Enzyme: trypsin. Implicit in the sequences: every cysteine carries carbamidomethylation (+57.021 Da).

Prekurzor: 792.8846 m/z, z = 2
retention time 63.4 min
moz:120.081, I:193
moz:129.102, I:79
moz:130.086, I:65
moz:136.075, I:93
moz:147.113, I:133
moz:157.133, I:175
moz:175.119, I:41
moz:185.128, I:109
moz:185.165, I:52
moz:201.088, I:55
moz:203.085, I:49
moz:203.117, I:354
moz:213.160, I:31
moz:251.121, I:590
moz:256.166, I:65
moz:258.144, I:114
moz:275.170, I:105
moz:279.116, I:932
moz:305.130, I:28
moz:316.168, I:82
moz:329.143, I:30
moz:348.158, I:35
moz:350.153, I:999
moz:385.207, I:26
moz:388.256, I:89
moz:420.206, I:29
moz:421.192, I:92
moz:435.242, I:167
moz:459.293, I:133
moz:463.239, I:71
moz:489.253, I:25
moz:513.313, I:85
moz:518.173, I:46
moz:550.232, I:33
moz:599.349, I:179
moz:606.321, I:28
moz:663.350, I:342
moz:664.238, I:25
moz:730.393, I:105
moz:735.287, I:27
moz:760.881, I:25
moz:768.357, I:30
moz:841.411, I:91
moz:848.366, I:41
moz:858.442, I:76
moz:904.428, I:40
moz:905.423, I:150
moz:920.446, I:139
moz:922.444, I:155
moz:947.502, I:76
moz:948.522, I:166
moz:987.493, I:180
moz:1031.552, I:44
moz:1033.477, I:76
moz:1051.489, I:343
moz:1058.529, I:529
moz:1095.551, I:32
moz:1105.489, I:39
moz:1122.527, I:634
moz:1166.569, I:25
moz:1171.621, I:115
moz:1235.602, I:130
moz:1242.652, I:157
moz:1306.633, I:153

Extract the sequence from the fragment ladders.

The precursor is at m/z 792.8846, its charge is 2+, and its neutral mass is 1583.755 Da.

Starting from water plus a proton (19.018), the y series reads from the C-terminus:
y1 147.113: +128.095 = K
y2 275.170: +128.057 = Q
y3 388.256: +113.086 = L/I
y4 459.293: +71.037 = A
y5 606.321: +147.028 = M(+15.99)
y6 663.350: +57.029 = G
y8 922.444: +259.094 = a gap (could be C(+57.02) + V, or M + Q, in either order)
y9 1051.489: +129.045 = E
y10 1122.527: +71.038 = A
y11 1235.602: +113.075 = L/I
From the final y ion to the whole peptide (MH+): 349.16 = a gap (could be W + Y, in either order)

We read the b series from the N-terminus, starting from a proton (1.007):
b2 279.116: +278.109 = a gap (could be D + Y, or F + M, in either order)
b3 350.153: +71.037 = A
b4 463.239: +113.086 = L/I

These singly charged ions give only part of the sequence: [278.109 Da]ALAE[259.094 Da]GM[+15.9949]ALQK. Each L may be isoleucine.

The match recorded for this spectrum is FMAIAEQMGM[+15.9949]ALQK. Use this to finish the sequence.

278.109: FM, 278.109 by calculation
259.094: QM, 259.099 by calculation
Total: 1583.751 Da calculated, 1583.755 Da from the precursor.

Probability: 99%
What each peak is:
m/z 120.081: immonium F
m/z 129.102: y1-18
m/z 130.086: y1-17
m/z 147.113: y1
m/z 157.133: internal AI-28
m/z 185.128: internal AI
m/z 201.088: internal AE
m/z 203.085: internal MA
m/z 251.121: a2
m/z 256.166: internal AIA
m/z 258.144: y2-17
m/z 275.170: y2
m/z 279.116: b2
m/z 316.168: internal MAI
m/z 329.143: internal AEQ
m/z 350.153: b3
m/z 385.207: internal AIAE
m/z 388.256: y3
m/z 435.242: a4
m/z 459.293: y4
m/z 463.239: b4
m/z 599.349: y6-64
m/z 606.321: y5
m/z 663.350: y6
m/z 730.393: y7-64
m/z 760.881: precursor-64^2
m/z 905.423: y8-17
m/z 922.444: y8
m/z 987.493: y9-64
m/z 1033.477: y9-18
m/z 1051.489: y9
m/z 1058.529: y10-64
m/z 1105.489: y10-17
m/z 1122.527: y10
m/z 1171.621: y11-64
m/z 1235.602: y11
m/z 1242.652: y12-64